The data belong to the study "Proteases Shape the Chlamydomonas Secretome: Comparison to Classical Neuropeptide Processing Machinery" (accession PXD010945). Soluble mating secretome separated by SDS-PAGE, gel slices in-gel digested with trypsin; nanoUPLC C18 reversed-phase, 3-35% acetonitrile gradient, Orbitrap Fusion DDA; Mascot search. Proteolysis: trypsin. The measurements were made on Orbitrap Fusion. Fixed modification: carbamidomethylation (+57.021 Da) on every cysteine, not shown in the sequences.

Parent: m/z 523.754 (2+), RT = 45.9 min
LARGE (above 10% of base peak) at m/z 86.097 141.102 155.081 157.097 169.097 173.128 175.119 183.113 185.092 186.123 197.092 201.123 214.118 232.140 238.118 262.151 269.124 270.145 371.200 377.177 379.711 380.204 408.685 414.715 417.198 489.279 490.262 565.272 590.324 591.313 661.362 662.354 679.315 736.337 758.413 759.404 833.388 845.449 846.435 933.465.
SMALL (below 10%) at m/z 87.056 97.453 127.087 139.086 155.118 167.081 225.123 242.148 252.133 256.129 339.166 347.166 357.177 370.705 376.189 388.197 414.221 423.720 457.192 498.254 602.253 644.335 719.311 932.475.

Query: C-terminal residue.
R, that is, arginine.

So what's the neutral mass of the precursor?
In daltons, 1045.493, from (m/z − 1.00728) × 2.

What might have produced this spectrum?
VNPGNFADGR (secure)

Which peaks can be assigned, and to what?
{"87.06": "Imm-N", "175.12": "y_1", "186.12": "a_2", "197.09": "b_2-NH3", "214.12": "b_2", "232.14": "y_2", "269.12": "int(NPG)", "347.17": "y_3", "408.69": "y_8-NH3 2+", "417.20": "y_8 2+", "565.27": "y_5", "602.25": "int(PGNFAD)", "679.32": "y_6", "719.31": "y_7-NH3", "736.34": "y_7", "833.39": "y_8"}

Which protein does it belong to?
4-hydroxy-3-methylbut-2-en-1-yl diphosphate synthase (ferredoxin), chloroplastic (HDS, Q4VKB7), residues 120 to 129 (not unique: other genes encoding it, 1).

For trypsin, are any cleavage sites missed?
Count: 0.